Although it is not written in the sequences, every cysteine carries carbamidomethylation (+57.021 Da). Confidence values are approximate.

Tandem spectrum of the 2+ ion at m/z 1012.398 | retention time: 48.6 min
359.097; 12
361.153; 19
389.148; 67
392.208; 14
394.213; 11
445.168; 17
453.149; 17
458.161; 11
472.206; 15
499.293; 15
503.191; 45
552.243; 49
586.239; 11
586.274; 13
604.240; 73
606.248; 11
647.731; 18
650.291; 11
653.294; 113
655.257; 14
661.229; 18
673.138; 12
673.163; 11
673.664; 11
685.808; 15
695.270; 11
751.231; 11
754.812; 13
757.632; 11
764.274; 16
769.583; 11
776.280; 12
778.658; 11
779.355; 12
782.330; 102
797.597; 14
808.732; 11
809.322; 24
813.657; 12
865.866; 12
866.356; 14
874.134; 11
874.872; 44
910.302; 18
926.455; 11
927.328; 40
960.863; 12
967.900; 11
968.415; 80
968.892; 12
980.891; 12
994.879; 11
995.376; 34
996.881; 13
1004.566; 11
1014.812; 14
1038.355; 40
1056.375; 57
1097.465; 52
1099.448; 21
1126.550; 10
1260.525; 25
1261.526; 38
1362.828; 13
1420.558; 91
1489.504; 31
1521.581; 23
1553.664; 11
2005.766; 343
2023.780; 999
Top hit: CDLNTCYEWETCSASK
Probability: 99%
Competing matches: none in contention
Modifications: only the fixed ones; Molecular formula: C82H122N22O32S3; Calculated monoisotopic mass: 2022.7758 Da; Intensity explained: 69%; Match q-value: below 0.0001; Protein: Complement component 6, duplicate 2 (LOC116034818, A0A8D0DE00); Measured neutral mass: 2022.781 Da
Peak identities: 392.208 is y4, 552.243 is y5, 653.294 is y6, 782.330 is y7, 968.415 is y8, 1097.465 is y9, 1260.525 is y10, 1420.558 is y11, 1521.581 is y12, 874.872 is y14²⁺, 389.148 is b3, 503.191 is b4, 604.240 is b5, 764.274 is b6, 927.328 is b7, 1056.375 is b8, 809.322 is y13-H2O²⁺, 865.866 is y14-H2O²⁺, 866.356 is y14-NH3²⁺, 586.239 is b5-H2O, 910.302 is b7-NH3, 1038.355 is b8-H2O, 361.153 is a3, 2023.780 is precursor, 445.168 is int(EWE), 1261.526 is y10+i

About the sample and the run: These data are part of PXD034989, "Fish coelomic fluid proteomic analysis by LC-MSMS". The protein sample was treated with trypsin for digestion. The spectra were recorded on timsTOF Pro.